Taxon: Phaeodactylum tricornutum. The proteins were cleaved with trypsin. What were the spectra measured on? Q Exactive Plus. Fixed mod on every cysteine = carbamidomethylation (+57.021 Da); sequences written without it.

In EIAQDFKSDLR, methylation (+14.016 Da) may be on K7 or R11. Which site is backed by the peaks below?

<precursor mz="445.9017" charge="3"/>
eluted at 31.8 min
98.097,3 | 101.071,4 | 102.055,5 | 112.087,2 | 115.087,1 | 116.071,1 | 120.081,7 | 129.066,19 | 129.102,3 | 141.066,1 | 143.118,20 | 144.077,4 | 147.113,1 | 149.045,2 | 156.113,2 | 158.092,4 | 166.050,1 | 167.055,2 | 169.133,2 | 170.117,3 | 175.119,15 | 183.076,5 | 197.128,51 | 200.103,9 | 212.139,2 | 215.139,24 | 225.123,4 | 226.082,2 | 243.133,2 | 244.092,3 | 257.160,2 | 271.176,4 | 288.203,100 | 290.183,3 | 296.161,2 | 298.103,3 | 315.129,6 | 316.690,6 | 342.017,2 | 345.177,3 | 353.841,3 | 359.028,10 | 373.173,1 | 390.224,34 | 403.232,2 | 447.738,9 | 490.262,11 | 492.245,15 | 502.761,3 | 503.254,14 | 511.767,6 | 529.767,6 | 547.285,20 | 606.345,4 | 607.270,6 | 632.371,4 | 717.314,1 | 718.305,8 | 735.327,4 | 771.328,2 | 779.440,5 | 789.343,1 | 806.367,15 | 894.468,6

K7, not R11, is consistent with y1 at 175.119, y2 at 288.203 and y4 at 490.262. The position is K7, as in EIAQDFK(+14.02)SDLR.

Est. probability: 90%
Labelled peaks: 101.071 Imm-Q; 102.055 a1; 112.087 Imm-R-NH3; 120.081 Imm-F; 158.092 y1-NH3; 175.119 y1; 200.103 internal AQ; 215.139 a2; 225.123 b2-H2O; 243.133 b2; 244.092 internal QD; 271.176 y2-NH3; 288.203 y2; 296.161 b3-H2O; 315.129 internal AQD; 316.690 y5^2; 345.177 internal K(+14.02)SD; 390.224 y6^2; 403.232 y3; 447.738 y7^2; 490.262 y4; 492.245 internal DFK(+14.02)S; 502.761 y8-H2O^2; 503.254 y8-NH3^2; 511.767 y8^2; 547.285 y9^2; 632.371 y5; 779.440 y6; 894.468 y7